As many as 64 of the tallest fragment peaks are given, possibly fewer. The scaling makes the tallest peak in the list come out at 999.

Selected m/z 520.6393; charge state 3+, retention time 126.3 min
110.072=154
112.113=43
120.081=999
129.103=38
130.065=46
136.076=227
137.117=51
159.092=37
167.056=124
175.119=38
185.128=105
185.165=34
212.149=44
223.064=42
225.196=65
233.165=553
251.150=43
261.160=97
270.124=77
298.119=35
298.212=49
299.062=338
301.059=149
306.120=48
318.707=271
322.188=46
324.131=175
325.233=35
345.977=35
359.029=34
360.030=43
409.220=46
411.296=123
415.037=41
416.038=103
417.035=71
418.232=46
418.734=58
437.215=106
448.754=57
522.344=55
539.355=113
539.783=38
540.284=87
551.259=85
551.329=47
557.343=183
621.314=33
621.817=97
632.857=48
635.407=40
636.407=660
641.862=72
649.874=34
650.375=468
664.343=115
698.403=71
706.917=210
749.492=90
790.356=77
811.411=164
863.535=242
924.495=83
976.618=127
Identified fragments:
y1 +R[Label:13C(6)15N(4)]	185.128
y2 +L	298.212
y3 +L	411.296
y4 +Q	539.355
y5 +P	636.407
y5^2	318.707
y6 +L	749.492
y7 +N	863.535
y8 +L	976.618
y9^2 +H	557.343
y11^2 +GE	650.375
y12^2 +L	706.917
b2 +FL	261.160
b7	811.411
b8 +L	924.495
y11-17^2	641.862
y12-17^2	698.403
a2	233.165
internal HL	251.150
internal GEH-18	306.120
internal GEH	324.131
internal LGEH	437.215
H immonium	110.072
F immonium	120.081
Peptide candidates:
  FLGEHLNLPQLLR[Label:13C(6)15N(4)] 99%
PTMs: a heavy SILAC label on R13 | Calculated mass: 1558.8859 Da | Precursor error: +6.5 ppm | Bond coverage: 11 of 12 | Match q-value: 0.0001 | Taxon: Drosophila melanogaster | Order taken from the database: G3-E4

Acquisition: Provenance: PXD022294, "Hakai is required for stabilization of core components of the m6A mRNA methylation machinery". The sample under study is from Drosophila melanogaster. Experimental condition: strain: S2R+; material: cells; silac mix: Hakai knockdown (heavy) vs lacZ control knockdown (light), forward. Proteins were proteolysed with trypsin. Peptides were fragmented with HCD and the spectra were recorded on Q Exactive Plus.